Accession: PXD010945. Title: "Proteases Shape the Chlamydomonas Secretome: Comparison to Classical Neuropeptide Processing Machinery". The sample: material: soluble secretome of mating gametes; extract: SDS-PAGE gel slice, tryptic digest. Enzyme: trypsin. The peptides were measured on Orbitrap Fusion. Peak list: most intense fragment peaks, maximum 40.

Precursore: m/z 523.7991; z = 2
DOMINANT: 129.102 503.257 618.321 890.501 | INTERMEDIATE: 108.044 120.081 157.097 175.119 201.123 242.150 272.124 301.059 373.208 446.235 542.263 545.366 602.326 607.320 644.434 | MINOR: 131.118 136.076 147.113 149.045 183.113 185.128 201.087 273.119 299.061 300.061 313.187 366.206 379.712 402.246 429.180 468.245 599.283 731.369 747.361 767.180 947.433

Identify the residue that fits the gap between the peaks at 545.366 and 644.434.
The interval measures 99.068 and matches valine (V), residue mass 99.068.

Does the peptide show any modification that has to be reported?
No.

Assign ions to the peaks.
  129.102 a2
  147.113 y1
  157.097 b2
  201.123 y2-NH3
  272.124 b3
  545.366 y5
  644.434 y6
  890.501 y8

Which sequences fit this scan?
GVDMVTLIAK (0.99)
Likely interfering peptide: ELKDMFAEVGGVDR, charge 3, m/z 522.59; its peaks: y1 175.119, y4 446.235, y5 503.257, y6 602.326, y7 731.369